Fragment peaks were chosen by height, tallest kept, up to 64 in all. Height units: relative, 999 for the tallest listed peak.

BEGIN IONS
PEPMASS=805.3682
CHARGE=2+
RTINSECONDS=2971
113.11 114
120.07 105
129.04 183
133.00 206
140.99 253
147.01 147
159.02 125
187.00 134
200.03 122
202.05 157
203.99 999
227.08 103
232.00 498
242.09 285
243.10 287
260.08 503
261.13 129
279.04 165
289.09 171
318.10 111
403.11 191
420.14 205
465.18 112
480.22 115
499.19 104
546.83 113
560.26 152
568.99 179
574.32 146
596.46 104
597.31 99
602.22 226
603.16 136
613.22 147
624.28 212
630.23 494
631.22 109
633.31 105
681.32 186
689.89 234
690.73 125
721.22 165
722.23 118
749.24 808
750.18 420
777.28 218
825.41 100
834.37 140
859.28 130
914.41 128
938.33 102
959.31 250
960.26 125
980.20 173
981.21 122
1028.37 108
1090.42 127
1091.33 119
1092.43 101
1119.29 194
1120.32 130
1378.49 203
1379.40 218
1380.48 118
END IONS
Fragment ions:
- a2, 203.99
- y2, 260.08
- b2, 232.00
- y5, 630.23
- y2-H2O, 242.09
- y11^2+, 689.89
- y6, 777.28
- y11 iso1, 1379.40
- a1, 133.00
- y3, 420.14
- y11, 1378.49
- y3-NH3, 403.11
- b8, 980.20
- y5-NH3 or y9^2+, 613.22
- y7, 914.41
- b8 iso1, 981.21
- y5 iso1, 631.22
- immonium F, 120.07
Peptide matches:
1. C[Carbamidomethyl]APGYFHFPLC[Carbamidomethyl]QL [0.99]
Monoisotopic mass: 1608.7217 Da; Mass error: +0.1 ppm; Bonds covered: 6 of 12; Measured neutral mass: 1608.722 Da; Order not shown by the fragments: C1-A2, P3-F6, P9-L10, Q12-L13

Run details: The sample comes from Homo sapiens. Proteins were subjected to digestion with trypsin. The spectra come from Orbitrap Fusion Lumos, and fragmentation was by HCD. MS2 resolution: low (0.5 m/z tolerance).